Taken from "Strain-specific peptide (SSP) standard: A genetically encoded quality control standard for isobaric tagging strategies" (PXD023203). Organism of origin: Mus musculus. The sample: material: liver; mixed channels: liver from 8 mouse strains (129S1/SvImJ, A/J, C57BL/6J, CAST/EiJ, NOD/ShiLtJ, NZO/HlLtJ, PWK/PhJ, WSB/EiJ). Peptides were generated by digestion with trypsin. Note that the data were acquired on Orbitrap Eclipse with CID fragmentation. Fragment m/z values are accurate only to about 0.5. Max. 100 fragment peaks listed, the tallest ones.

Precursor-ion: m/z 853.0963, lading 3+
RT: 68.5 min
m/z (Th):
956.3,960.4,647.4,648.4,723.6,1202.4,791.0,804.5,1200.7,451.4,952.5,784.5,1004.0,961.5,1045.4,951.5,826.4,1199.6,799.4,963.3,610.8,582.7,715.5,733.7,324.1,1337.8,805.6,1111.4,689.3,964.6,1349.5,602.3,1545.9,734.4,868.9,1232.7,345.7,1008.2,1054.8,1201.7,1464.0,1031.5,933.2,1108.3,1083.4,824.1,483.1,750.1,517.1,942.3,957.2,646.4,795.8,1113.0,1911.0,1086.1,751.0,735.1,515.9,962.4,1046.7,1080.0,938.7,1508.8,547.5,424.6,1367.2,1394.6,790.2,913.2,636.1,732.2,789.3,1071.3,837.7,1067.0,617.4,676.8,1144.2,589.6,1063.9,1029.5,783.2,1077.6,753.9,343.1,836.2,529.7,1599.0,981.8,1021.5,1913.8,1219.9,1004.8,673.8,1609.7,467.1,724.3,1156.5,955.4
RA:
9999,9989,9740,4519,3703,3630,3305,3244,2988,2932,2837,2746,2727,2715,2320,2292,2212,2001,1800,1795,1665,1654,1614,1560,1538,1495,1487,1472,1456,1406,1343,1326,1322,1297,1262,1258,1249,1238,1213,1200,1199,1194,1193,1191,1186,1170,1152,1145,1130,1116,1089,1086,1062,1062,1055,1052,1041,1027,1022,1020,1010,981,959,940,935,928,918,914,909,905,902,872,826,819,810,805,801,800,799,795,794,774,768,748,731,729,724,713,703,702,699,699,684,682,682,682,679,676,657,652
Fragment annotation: [(451.4, "y(1)"), (647.4, "y(3)"), (324.1, "y(3)^2"), (734.4, "y(4)"), (963.3, "y(6)"), (610.8, "y(9)^2"), (723.6, "y(11)^2"), (799.4, "y(12)^2"), (547.5, "b(2)"), (804.5, "b(4)"), (960.4, "b(6)"), (1111.4, "b(7)"), (1394.6, "b(10)"), (956.3, "b(15)^2"), (1083.4, "a(7)"), (942.3, "y(15)^2 or b(6)-18"), (648.4, "y(3) iso1"), (805.6, "b(4) iso1"), (961.5, "b(6) iso1")]
Proposed peptide: (+304.21)-NQQEGVC(+47.98)PEGSIDNSPVK(+304.21) (90%)
PTMs: a TMTpro tag on the N-terminus, trioxidation on C7 and a TMTpro tag on K18
Explained intensity: 39%
Bonds covered: 10 of 17
Stretches of unproven order: N1-Q2, Q3-E4, G5-V6, P8-E9, S11-I12, D13-N14, P16-V17